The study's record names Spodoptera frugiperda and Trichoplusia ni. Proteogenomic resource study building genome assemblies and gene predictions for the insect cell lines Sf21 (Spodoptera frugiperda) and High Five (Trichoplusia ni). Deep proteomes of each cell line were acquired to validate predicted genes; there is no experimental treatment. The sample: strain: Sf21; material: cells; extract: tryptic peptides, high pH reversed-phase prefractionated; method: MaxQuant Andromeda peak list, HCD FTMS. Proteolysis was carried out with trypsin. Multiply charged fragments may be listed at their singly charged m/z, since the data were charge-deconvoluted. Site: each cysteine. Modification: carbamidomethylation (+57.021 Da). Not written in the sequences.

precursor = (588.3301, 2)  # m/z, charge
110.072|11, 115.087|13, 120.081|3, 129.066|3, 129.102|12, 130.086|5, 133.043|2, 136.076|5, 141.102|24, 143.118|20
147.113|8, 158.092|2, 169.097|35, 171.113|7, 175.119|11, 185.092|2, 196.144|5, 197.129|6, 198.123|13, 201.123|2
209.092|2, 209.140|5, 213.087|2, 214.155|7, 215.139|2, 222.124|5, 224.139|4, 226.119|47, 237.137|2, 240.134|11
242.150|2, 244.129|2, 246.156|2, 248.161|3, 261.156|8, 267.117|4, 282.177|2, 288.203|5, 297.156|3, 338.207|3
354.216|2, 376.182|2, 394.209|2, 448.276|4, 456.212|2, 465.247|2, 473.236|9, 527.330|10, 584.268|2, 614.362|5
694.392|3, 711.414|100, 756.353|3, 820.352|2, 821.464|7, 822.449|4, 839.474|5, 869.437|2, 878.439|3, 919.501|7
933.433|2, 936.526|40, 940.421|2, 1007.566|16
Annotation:
711.414 → y7
226.119 → internal PQ
936.526 → y9
169.097 → b2
141.102 → a2
1007.566 → y10
198.123 → internal PQ-CO
175.119 → y1
240.134 → b3
527.330 → y5
919.501 → y9-NH3
821.464 → y8-H2O
839.474 → y8
614.362 → y6
222.124 → b3-H2O
822.449 → y8-NH3
297.156 → internal APQ
694.392 → y7-NH3
246.156 → y2
394.209 → internal PAPQ
185.092 → internal PS
158.092 → y1-NH3
465.247 → b5
Leading candidate: APAPQPSPALAR, confident
Mods: none
Formula: C52H86N16O15
Precursor mass error: -0.2 ppm
Intensity explained: 65%
Bonds covered: 8 of 11
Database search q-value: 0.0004
Precursor neutral mass: 1174.646 Da